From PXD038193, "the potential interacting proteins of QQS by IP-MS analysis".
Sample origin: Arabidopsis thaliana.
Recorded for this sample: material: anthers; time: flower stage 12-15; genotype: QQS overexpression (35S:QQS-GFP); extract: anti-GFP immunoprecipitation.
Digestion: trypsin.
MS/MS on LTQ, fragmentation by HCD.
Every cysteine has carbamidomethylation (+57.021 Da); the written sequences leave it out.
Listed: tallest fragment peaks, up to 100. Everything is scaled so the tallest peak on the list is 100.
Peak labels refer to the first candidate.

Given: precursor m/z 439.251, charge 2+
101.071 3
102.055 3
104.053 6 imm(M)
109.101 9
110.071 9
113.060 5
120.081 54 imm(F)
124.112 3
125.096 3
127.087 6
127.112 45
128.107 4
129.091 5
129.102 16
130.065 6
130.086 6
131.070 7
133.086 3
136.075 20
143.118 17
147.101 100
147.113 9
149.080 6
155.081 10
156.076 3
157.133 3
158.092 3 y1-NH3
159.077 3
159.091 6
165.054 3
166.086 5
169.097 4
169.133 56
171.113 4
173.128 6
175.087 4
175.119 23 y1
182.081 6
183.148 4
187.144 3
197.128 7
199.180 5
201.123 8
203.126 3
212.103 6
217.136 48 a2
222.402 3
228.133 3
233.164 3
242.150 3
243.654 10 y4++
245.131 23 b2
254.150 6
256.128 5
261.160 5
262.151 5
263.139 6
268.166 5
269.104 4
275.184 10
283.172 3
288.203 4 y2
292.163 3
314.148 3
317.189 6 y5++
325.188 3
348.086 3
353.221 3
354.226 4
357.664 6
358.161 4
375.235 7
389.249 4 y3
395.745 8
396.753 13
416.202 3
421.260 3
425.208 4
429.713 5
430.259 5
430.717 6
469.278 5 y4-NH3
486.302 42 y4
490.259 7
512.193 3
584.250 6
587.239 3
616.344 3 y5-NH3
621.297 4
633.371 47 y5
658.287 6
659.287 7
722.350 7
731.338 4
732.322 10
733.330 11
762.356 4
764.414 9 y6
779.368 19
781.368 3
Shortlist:
1) LMFPTLR	0.99
PTMs: none
Intensity explained: 30%
Precursor neutral mass: 876.487 Da